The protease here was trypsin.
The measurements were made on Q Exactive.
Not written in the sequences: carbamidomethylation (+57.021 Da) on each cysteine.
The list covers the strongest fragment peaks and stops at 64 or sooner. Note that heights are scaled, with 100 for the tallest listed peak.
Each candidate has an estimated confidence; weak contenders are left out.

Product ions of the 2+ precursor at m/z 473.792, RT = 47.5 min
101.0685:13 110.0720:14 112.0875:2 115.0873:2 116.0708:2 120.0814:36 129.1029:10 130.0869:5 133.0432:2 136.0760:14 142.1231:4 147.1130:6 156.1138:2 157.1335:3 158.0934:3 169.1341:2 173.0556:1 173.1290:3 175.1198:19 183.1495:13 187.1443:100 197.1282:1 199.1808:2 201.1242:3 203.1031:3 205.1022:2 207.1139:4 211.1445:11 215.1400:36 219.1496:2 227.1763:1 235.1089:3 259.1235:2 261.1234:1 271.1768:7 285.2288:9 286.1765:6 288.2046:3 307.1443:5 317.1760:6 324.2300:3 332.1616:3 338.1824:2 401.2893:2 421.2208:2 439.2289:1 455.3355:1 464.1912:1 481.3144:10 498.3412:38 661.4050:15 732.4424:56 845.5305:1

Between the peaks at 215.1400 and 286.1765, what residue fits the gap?
The spacing of 71.0365 matches alanine (A), whose residue mass is 71.0371.

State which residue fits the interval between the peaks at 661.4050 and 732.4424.
The gap comes to 71.0374. The residue that fits is alanine (A), residue mass 71.0371.

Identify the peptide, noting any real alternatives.
TLAYPILR
Conf.: 99%

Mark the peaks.
112.09 [imm R-NH3], 136.08 [imm Y], 158.09 [y1-NH3], 175.12 [y1], 183.15 [int(PI-CO)], 187.14 [a2], 197.13 [b2-H2O], 199.18 [int(IL-CO)], 207.11 [int(AY-CO)], 211.14 [int(PI)], 215.14 [b2], 227.18 [int(IL)], 235.11 [int(AY)], 261.12 [int(YP)], 271.18 [y2-NH3], 286.18 [b3], 288.20 [y2], 324.23 [int(PIL)], 332.16 [int(AYP)], 401.29 [y3], 481.31 [y4-NH3], 498.34 [y4], 661.41 [y5], 732.44 [y6], 845.53 [y7]

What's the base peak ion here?
m/z 187.1443 is a2: the first 2 residues (TL), charge 1+, minus CO.

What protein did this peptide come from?
AAA+ ATPase domain-containing protein (HMPREF9195_01907, A0AA87TEF9, Treponema medium), residues 296 to 303.